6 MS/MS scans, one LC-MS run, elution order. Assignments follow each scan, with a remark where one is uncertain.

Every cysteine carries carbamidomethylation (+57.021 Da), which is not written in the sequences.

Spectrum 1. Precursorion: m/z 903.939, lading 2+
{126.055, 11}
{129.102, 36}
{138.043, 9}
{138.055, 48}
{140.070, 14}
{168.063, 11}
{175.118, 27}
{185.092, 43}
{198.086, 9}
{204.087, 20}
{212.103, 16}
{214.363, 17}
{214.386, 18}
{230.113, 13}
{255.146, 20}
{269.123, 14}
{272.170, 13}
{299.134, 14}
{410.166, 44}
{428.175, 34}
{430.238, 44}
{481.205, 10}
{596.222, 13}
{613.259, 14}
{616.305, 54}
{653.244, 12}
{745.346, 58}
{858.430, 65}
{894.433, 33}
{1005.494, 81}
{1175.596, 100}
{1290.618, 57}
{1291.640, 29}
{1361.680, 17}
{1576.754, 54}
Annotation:
175.118,y1
212.103,b2-18
230.113,b2
255.146,y2-17
269.123,b3-18
272.170,y2
428.175,b5-17
430.238,y4
613.259,b7-18
616.305,y6
745.346,y7
858.430,y8
894.433,precursor-18(2+)
1005.494,y9
1175.596,y11
1290.618,y12
1361.680,y13
1576.754,y16
Assignment: QTGGTADGLFIEGEGTPR via the M+1 peak - 0.99
Order not shown by the fragments: Q1-T2, G3-T5, G8-L9, G13-E14, G15-T16

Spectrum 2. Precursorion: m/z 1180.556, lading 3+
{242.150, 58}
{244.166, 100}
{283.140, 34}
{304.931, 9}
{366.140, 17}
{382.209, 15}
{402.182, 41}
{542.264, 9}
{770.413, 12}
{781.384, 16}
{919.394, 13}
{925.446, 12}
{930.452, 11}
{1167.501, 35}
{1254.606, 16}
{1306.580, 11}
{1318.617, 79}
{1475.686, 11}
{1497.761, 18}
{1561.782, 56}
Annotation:
242.150,b2
244.166,y2
283.140,internal-PAN
382.209,internal-PANV
402.182,b3
781.384,y14(2+)
919.394,b8
1561.782,y14
Assignment: LQCMGTEVECKPIGCTIPANVQQGM[Oxidation]TLFDPK via the M+1 peak - 0.60 or none of these - 0.40

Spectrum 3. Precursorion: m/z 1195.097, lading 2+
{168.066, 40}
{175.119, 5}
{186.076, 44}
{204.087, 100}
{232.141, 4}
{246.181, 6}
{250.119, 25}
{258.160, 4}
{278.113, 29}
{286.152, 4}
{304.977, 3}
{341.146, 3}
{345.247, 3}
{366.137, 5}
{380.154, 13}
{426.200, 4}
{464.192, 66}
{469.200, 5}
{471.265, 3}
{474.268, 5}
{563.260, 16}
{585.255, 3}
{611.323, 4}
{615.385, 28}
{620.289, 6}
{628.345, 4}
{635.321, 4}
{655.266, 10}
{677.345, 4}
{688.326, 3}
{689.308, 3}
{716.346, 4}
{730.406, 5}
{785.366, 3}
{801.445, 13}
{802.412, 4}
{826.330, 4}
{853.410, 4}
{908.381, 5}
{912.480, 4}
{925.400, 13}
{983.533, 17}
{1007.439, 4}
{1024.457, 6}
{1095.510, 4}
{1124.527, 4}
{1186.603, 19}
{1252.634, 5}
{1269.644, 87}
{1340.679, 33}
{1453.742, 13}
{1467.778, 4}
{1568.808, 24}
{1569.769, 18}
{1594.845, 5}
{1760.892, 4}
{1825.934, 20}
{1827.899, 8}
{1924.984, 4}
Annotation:
246.181,y2
250.119,a2
258.160,internal-WV-28
278.113,b2
286.152,internal-WV
341.146,internal-PNE
345.247,y3
464.192,b3
469.200,internal-PNEQ
563.260,b4
615.385,y6
620.289,b5
635.321,y12(2+)
655.266,internal-PNEQAD
689.308,b6-18
730.406,y7
801.445,y8
912.480,y9-17
1252.634,y12-17
1269.644,y12
1340.679,y13
1453.742,y14
1568.808,y15
1825.934,y18
1924.984,y19
Assignment: NYWVGSIDLAPNEQADGNVVVK via the M+1 peak - 0.99
Order not shown by the fragments: N1-Y2, S6-I7, P11-Q14, G17-V19, V21-K22

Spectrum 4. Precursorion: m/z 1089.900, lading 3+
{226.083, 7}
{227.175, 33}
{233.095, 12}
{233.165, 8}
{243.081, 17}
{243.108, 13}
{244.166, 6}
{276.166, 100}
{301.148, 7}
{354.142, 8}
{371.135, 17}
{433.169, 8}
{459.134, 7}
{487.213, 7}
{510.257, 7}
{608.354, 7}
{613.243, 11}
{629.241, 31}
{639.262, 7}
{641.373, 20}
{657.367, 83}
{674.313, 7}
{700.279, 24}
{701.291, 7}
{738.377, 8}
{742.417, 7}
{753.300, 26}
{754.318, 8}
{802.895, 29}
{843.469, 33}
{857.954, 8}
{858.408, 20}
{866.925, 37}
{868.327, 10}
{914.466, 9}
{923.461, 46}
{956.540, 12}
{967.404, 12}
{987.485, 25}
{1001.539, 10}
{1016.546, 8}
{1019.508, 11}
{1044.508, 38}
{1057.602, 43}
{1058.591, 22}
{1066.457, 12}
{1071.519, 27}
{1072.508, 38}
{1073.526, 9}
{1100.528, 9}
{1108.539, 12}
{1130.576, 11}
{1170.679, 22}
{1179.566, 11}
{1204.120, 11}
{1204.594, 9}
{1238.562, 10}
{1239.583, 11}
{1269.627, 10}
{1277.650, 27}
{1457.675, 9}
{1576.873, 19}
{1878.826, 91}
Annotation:
227.175,b2
641.373,y6
742.417,y7
843.469,y8
956.540,y9
1057.602,y10
1130.576,y20(2+)
1170.679,y11
1204.120,y21(2+)
1277.650,y22(2+)
1576.873,y14
Assignment: ILADSNVFFNDFGLHDYKITITTPIQGAR via the M+1 peak - 0.85 or none of these - 0.15
Order not shown by the fragments: A3-V7, N10-H15, D16-K18, P24-R29

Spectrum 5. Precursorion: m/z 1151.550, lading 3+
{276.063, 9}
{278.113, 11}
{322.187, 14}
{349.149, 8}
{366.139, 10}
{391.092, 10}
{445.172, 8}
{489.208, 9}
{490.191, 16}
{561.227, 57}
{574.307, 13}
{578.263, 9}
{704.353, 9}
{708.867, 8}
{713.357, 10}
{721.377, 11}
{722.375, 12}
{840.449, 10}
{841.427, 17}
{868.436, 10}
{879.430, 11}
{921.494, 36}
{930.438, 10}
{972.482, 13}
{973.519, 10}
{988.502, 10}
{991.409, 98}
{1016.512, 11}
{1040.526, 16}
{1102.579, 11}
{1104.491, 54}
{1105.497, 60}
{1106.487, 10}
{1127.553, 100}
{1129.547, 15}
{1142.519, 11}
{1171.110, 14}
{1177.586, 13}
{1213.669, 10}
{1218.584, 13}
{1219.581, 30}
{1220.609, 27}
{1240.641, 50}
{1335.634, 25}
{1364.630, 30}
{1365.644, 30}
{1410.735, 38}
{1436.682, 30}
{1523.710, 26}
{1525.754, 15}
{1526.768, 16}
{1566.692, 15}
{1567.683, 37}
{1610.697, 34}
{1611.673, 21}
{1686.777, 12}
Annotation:
276.063,b2
322.187,y2
391.092,b3
713.357,y5
841.427,y6
1040.526,y18(2+)
1127.553,y9
1240.641,y10
1410.735,y12
1525.754,y13
1526.768,y13 M+1
Assignment: CDDTQYTNLPYPKDTIDGLLGTQQYVEFR via the M+2 peak - 0.80 or CDDTQYTN[Deamidated]LPYPKDTIDGLLGTQQYVEFR via the M+1 peak - 0.10 or none of these - 0.10
A deamidated peptide is hard to tell from a heavier isotope of the unmodified one.

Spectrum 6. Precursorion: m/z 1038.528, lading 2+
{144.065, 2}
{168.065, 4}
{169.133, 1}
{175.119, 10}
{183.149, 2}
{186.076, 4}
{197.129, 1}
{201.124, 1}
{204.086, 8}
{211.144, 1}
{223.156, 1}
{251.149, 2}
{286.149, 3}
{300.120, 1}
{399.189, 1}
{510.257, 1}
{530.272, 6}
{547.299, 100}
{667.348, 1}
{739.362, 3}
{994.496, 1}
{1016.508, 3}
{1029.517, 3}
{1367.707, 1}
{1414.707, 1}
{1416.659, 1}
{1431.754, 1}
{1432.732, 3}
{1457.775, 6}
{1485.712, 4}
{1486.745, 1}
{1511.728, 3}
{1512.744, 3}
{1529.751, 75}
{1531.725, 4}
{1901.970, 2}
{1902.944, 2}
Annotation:
175.119,y1
183.149,a2
211.144,b2
286.149,y2-17
530.272,y4-17
547.299,y4
739.362,b6
1029.517,precursor-18(2+)
1511.728,b13-18
1529.751,b13
Assignment: IPTYLEQGLTLYDPFQR plus a sodium ion in place of a proton (+21.982 Da), site not determined - 0.40 or none of these - 0.60

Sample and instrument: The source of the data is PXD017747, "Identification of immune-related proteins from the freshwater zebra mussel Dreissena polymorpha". Organism of origin: Dreissena polymorpha. For digestion, trypsin was used. Mass spectrometer used: Q Exactive HF.